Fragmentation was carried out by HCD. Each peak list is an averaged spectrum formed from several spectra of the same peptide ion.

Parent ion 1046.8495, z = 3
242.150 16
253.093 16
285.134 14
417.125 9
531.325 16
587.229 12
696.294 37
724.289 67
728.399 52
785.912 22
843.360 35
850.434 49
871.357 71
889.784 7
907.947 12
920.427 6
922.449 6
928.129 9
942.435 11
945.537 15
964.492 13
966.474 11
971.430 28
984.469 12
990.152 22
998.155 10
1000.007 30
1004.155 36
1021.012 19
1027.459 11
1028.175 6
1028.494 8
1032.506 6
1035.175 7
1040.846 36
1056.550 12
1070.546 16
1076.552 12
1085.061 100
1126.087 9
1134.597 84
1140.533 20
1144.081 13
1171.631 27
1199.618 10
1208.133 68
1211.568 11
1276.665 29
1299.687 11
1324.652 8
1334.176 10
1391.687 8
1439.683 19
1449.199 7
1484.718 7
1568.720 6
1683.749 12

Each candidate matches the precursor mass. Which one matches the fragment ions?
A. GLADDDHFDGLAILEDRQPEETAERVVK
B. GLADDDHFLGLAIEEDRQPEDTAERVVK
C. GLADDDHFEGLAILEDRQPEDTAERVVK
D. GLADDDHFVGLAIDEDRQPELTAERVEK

D
Counting the matched b and y ions gives 11 for A, 12 for B, 11 for C and 30 for D.

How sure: 99%
Fragment matches: y4 at 531.325 | y8 at 945.537 | y10 at 1171.631 | y11 at 1299.687 | y12 2+ at 728.399 | y13 2+ at 785.912 | y14 2+ at 850.434 | y15 2+ at 907.947 | y16 2+ at 964.492 | y17 2+ at 1000.007 | y18 2+ at 1056.550 | y19 2+ at 1085.061 | y20 2+ at 1134.597 | y21 2+ at 1208.133 | y22 2+ at 1276.665 | y23 2+ at 1334.176 | y24 2+ at 1391.687 | y25 2+ at 1449.199 | y25 3+ at 966.474 | y26 2+ at 1484.718 | y26 3+ at 990.152 | b3 at 242.150 | b6 at 587.229 | b7 at 724.289 | b8 at 871.357 | b11 at 1140.533 | b12 at 1211.568 | b13 at 1324.652 | b14 at 1439.683 | b15 at 1568.720 | b16 at 1683.749 | b17 2+ at 920.427 | y19-NH3 2+ at 1076.552 | y20-NH3 2+ at 1126.087 | y21-NH3 2+ at 1199.618 | a7 at 696.294 | a8 at 843.360 | parent-H2O 3+ at 1040.846 | int DH at 253.093 | int HF at 285.134 | int ADDD at 417.125